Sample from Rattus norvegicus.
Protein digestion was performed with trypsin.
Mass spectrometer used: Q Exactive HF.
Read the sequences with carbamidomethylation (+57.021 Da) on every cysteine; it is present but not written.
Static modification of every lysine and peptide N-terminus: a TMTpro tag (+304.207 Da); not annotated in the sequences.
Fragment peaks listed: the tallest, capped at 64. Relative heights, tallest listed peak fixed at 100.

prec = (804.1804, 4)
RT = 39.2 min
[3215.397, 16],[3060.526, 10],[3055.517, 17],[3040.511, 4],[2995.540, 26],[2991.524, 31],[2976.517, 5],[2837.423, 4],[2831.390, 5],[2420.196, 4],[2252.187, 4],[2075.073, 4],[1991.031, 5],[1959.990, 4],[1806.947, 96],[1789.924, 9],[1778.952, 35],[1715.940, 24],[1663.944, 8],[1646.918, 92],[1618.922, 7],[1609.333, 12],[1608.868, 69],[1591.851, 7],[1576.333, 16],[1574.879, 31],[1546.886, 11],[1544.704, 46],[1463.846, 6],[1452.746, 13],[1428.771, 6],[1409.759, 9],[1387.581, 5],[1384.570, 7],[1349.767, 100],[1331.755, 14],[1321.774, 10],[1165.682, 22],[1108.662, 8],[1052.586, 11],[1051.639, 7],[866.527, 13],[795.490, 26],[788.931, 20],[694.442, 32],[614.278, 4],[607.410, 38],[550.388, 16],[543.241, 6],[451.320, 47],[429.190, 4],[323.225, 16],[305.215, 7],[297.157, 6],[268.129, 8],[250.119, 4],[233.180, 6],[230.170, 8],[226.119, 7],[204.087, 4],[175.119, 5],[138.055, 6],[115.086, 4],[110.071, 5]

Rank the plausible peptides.
KGEQGGPSPQACPSTAGEATSGVK
Probability: 0.99

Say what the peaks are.
297.157 → internal PQA
305.215 → intact tag
451.320 → y1
543.241 → internal PSTAGE
550.388 → y2
607.410 → y3
694.442 → y4
795.490 → y5
866.527 → y6
1051.639 → b4
1052.586 → y8
1108.662 → b5
1165.682 → b6
1321.774 → a8
1331.755 → b8-H2O
1349.767 → b8
1546.886 → a10
1574.879 → b10

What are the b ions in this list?
b4, b5, b6, b8 and b10.